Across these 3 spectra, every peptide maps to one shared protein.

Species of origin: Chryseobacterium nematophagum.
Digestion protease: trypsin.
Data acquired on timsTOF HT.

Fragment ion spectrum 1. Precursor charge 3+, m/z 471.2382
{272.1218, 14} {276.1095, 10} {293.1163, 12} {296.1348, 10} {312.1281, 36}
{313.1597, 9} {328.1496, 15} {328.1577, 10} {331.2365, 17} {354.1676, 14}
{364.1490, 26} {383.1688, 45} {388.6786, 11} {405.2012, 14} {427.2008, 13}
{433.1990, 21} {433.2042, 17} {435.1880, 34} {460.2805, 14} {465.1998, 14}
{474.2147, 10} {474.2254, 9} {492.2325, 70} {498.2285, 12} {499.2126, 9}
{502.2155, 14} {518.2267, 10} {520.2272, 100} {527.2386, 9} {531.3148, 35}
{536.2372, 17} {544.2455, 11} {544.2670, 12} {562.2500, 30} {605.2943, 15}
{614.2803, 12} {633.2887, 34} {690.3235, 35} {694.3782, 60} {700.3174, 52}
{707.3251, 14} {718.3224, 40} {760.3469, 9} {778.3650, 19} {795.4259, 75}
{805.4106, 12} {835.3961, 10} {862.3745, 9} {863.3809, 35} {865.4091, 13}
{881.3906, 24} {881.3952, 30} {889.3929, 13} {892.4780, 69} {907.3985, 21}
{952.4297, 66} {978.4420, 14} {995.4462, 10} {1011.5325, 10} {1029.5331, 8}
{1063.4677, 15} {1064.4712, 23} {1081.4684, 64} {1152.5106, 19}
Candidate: SSHAHPTYAEAIK (99%)
Explained peaks: 520.2272 is b5, 795.4259 is y7, 492.2325 is a5, 892.4780 is y8, 952.4297 is b9, 1081.4684 is b10, 694.3782 is y6, 700.3174 is b7-H2O, 383.1688 is b4, 718.3224 is b7, 312.1281 is b3, 863.3809 is b8-H2O, 531.3148 is y5, 633.2887 is int PTYAEA, 435.1880 is int YAEA, 562.2500 is int PTYAE, 364.1490 is int YAE, 881.3906 is b8, 1152.5106 is b11, 331.2365 is y3, 1063.4677 is b10-H2O, 465.1998 is int TYAE, 460.2805 is y4, 502.2155 is b5-H2O, 296.1348 is int SHA, 1011.5325 is y9-H2O, 1029.5331 is y9

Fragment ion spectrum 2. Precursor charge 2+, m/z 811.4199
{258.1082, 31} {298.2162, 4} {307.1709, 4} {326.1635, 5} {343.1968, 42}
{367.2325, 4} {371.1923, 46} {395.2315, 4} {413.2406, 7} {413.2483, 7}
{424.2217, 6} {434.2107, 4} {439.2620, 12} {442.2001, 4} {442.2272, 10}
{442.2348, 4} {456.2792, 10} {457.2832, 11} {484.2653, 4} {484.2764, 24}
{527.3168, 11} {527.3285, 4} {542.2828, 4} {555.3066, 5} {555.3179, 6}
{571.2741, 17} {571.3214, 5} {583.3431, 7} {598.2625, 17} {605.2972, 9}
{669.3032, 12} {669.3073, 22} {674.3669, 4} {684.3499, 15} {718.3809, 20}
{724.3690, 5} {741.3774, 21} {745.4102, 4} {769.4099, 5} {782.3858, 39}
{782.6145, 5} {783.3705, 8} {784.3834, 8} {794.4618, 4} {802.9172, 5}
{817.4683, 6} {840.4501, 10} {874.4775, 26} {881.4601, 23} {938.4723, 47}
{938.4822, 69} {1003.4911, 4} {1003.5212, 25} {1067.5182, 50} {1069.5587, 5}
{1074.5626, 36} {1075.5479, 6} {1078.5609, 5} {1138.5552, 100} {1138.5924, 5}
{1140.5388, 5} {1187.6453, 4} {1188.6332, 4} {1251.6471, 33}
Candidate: AADLIAEGVIAM[Oxidation]EFR (99%)
Explained peaks: 1138.5552 is y10, 1067.5182 is y9, 938.4723 is y8, 371.1923 is b4, 343.1968 is a4, 782.3858 is y6, 1074.5626 is y10-CH4SO, 1251.6471 is y11, 258.1082 is b3, 874.4775 is y8-CH4SO, 1003.5212 is y9-CH4SO, 484.2764 is b5, 881.4601 is y7, 741.3774 is b8, 598.2625 is y4, 684.3499 is b7, 669.3032 is y5, 527.3168 is a6, 456.2792 is a5, 840.4501 is b9, 413.2406 is int ADLI, 555.3179 is b6, 1187.6453 is y11-CH4SO

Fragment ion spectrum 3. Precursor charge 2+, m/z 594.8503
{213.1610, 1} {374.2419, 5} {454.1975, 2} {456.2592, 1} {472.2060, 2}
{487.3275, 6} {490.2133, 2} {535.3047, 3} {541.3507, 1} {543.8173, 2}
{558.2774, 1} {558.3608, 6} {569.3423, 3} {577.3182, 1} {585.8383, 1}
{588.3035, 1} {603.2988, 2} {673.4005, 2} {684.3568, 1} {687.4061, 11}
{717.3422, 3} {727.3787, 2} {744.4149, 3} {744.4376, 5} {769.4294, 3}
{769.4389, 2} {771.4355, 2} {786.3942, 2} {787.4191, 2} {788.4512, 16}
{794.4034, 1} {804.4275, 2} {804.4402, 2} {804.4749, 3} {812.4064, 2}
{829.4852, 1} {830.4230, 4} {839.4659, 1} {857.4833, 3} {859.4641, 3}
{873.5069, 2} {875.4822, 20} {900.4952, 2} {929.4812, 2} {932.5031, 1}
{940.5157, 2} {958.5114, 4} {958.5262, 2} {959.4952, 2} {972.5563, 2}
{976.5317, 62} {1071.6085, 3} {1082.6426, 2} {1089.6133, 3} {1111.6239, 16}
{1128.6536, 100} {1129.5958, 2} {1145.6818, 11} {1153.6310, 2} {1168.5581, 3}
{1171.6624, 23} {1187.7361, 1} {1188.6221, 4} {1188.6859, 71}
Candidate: VITSTEALNLK (99%)
Explained peaks: 1188.6859 is precursor, 976.5317 is y9, 875.4822 is y8, 788.4512 is y7, 687.4061 is y6, 558.3608 is y5, 487.3275 is y4, 374.2419 is y3, 857.4833 is y8-H2O, 1071.6085 is y10-H2O, 1089.6133 is y10, 959.4952 is y9-NH3, 771.4355 is y7-NH3, 929.4812 is b9, 958.5262 is y9-H2O, 684.3568 is b7-H2O, 213.1610 is b2, 585.8383 is precursor-H2O++

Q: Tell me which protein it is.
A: Dihydrolipoyl dehydrogenase (lpdA, A0A3M7TIV1).

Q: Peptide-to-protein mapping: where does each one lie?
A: VITSTEALNLK (161-171), AADLIAEGVIAMEFR (418-432), SSHAHPTYAEAIK (441-453).

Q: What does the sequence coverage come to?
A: 39 of 467 residues (8%).